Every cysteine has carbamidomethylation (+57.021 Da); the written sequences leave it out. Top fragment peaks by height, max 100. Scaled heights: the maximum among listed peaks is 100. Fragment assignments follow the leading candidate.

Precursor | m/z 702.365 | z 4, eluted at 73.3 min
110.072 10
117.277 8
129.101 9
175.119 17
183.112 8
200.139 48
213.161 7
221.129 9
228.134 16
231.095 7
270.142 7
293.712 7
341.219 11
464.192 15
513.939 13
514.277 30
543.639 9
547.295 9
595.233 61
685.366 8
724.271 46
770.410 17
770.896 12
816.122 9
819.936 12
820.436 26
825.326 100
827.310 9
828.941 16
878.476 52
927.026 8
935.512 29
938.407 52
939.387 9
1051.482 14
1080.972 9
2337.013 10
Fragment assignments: 175.119: y1 | 464.192: y3 | 595.233: y4 | 724.271: y5 | 825.326: y6 | 938.407: y7 | 1051.482: y8 | 228.134: b2 | 341.219: b3 | 685.366: b12++ | 828.941: b15++ | 878.476: b16++ | 770.410: b14-H2O++ | 770.896: b14-NH3++ | 819.936: b15-H2O++ | 820.436: b15-NH3++ | 200.139: a2 | 213.161: int VL | 231.095: int TE | 110.072: imm H
Candidate peptides: {"NLLNEKNHGVLHTSVVLLTEMCER": "90%"}
PTMs: only the fixed ones
Molecular formula: C119H200N36O38S2
Calculated monoisotopic mass: 2805.4266 Da
Explained intensity: 74%
Taxon: Homo sapiens
Precursor neutral mass: 2805.431 Da

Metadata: Sample species: Homo sapiens. Sample details: run type: fraction series; material: kidney cortex biopsy, pooled; fraction: gel slice 08. The sample was digested using trypsin. The spectra were recorded on Q Exactive HF.